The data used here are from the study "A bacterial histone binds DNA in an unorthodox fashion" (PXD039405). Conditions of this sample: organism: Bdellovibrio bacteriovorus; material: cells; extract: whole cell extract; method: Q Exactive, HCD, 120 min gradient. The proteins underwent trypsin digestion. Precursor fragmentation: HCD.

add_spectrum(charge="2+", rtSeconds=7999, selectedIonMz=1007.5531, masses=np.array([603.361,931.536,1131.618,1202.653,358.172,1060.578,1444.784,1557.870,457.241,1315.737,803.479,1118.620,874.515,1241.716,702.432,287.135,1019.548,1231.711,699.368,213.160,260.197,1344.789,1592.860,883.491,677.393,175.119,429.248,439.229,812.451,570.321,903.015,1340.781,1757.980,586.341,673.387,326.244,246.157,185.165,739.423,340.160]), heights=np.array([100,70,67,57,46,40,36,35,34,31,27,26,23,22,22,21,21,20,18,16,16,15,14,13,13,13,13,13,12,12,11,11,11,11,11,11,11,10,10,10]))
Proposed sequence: SAQAVIELAAEGATVPFIAR (prob. 99%)
Modifications: none; Calculated monoisotopic mass: 2013.0895 Da; Share of listed intensity explained: 78%; Backbone bonds with an ion: 15 of 19; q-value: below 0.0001; Neutral mass: 2013.092 Da
Fragment assignments:
y1: 175.119
internal VI-CO: 185.165
internal VI: 213.160
y2: 246.157
b3: 287.135
b4-H2O: 340.160
b4: 358.172
a5: 429.248
b5-H2O: 439.229
b5: 457.241
b6: 570.321
y5-NH3: 586.341
y5: 603.361
b7: 699.368
y6: 702.432
y7: 803.479
b8: 812.451
y8: 874.515
b9: 883.491
y9: 931.536
y10: 1060.578
y11: 1131.618
y12: 1202.653
y13: 1315.737
y14: 1444.784
y15: 1557.870